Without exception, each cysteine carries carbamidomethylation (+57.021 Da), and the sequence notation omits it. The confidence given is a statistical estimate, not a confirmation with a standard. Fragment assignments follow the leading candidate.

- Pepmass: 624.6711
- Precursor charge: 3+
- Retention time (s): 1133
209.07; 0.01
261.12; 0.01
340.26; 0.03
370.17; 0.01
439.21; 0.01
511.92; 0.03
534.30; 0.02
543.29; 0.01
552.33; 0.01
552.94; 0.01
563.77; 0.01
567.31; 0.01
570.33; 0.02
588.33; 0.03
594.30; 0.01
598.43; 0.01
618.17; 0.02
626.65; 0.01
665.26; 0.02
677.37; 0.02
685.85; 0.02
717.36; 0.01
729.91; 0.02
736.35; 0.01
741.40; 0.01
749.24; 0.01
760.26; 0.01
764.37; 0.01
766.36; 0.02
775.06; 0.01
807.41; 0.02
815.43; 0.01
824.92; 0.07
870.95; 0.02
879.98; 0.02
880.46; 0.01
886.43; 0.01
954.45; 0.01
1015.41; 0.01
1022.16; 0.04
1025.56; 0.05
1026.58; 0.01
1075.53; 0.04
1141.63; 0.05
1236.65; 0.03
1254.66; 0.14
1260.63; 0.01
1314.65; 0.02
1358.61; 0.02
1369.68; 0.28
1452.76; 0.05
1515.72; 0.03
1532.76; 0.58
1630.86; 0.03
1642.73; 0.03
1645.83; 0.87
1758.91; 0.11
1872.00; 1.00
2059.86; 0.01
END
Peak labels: 741.40 y7+; 1254.66 y11+; 1369.68 y12+; 1532.76 y13+; 1645.83 y14+; 1758.91 y15+; 340.26 b3+; 370.17 y3-NH3+; 880.46 y8-NH3+; 1236.65 y11-H2O+; 1515.72 y13-NH3+; 870.95 y15-H2O++; 1872.00 parent+
Assignment: LLIYDN[Deamidated]NKRPSGIPDR
Confidence: long shot, 20%
Runners-up: LLIYDNN[Deamidated]KRPSGIPDR (long shot, 20%); something else (toss-up, 60%)
Observed mass: 1870.991 Da

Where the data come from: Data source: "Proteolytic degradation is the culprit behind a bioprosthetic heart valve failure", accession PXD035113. The sample was taken from Homo sapiens. Leaflet tissue homogenised in T-PER with protease inhibitors, acetone precipitation, urea, DTT/iodoacetamide, trypsin digestion, C18 ZipTip desalting; nanoUHPLC C18 (Bruker Fifteen column), timsTOF Pro DDA-PASEF, positive mode. Protease used: trypsin.